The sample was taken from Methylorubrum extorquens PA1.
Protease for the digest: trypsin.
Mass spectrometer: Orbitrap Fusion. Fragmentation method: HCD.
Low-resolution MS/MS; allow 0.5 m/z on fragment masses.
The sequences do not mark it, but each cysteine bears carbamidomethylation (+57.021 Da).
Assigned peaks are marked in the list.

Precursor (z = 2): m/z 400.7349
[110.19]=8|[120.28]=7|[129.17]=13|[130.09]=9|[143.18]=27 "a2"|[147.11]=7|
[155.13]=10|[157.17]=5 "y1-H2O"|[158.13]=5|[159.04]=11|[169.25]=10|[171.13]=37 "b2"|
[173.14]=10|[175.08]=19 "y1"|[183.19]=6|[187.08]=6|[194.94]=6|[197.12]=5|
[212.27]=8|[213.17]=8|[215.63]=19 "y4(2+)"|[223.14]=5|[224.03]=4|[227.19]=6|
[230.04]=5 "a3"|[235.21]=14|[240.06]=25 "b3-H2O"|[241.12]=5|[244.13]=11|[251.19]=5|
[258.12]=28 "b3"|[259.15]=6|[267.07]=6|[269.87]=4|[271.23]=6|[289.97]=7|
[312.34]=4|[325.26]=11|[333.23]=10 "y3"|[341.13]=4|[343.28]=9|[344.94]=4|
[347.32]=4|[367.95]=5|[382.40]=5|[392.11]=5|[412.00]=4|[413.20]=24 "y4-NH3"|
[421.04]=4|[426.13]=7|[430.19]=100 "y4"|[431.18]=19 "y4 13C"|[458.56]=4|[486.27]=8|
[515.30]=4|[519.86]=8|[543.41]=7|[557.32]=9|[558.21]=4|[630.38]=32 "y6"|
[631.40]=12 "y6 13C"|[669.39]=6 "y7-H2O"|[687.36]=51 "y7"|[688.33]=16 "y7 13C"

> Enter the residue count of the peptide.
Peptide length = 8 residues.

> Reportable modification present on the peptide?
No reportable modification.

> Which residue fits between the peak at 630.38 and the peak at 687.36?
Spacing 56.98 -> glycine (G), residue mass 57.02.

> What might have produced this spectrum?
- IGSLPGTR (99%)

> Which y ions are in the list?
y1, y3, y4, y6 and y7.

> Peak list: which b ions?
b2 and b3.

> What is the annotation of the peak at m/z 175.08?
Peak m/z 175.08 -> y1: the last residue (R), charge 1+.

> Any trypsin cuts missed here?
Missed sites: 0.